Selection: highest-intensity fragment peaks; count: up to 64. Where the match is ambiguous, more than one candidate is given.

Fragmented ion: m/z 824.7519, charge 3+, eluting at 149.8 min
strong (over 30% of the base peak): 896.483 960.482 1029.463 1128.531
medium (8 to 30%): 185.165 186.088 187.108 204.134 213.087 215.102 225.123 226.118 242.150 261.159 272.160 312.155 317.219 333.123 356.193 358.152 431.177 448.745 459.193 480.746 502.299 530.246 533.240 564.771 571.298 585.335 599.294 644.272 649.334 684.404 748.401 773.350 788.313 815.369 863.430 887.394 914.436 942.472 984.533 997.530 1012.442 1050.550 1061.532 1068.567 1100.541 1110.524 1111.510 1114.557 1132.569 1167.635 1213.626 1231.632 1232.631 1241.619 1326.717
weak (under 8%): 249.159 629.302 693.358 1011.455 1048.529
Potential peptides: {"IQNGWTDVDVIVATPDVM(+15.99)GQLGK": "high, 99%"}
Modifications: oxidation on M18
Chemical formula: C108H174N28O36S
Monoisotopic mass: 2471.2366 Da
Matched intensity: 87%
Source protein: Large ribosomal subunit protein uL1 (rplA, Q8KG18)
Location: 104-126
Order not fixed by the main ion series: I1-Q2, G4-W5, T6-D7, G19-Q20, G22-K23
Assignments: [(186.088, "internal GQ"), (187.108, "y2-NH3"), (204.134, "y2"), (213.087, "internal PD"), (215.102, "internal DV"), (225.123, "b2-NH3"), (242.150, "b2"), (272.160, "internal VAT"), (312.155, "internal PDV"), (317.219, "y3"), (333.123, "internal M(+15.99)GQ"), (356.193, "b3"), (358.152, "internal NGW"), (431.177, "internal TDVD"), (448.745, "y9-CH4SO²⁺"), (459.193, "internal PDVM(+15.99)"), (480.746, "y9²⁺"), (502.299, "y5"), (571.298, "a5"), (585.335, "y6-CH4SO"), (599.294, "b5"), (644.272, "internal PDVM(+15.99)GQ"), (649.334, "y6"), (684.404, "y7-CH4SO"), (748.401, "y7"), (815.369, "b7"), (863.430, "y8"), (896.483, "y9-CH4SO"), (914.436, "b8"), (942.472, "y9-H2O"), (960.482, "y9"), (997.530, "y10-CH4SO"), (1011.455, "b9-H2O"), (1012.442, "b9-NH3"), (1029.463, "b9"), (1061.532, "y10"), (1068.567, "y11-CH4SO"), (1100.541, "a10"), (1110.524, "b10-H2O"), (1111.510, "b10-NH3"), (1114.557, "y11-H2O"), (1128.531, "b10"), (1132.569, "y11"), (1167.635, "y12-CH4SO"), (1213.626, "y12-H2O"), (1231.632, "y12"), (1232.631, "y12+i"), (1241.619, "b11"), (1326.717, "y13-H2O")]

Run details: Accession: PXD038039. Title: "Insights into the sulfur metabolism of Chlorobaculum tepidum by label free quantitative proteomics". The origin of the sample is Chlorobaculum tepidum TLS. Sample conditions: material: whole cell lysate; time: 40 hours post incubation. The protease used was trypsin. Precursor fragmentation: HCD.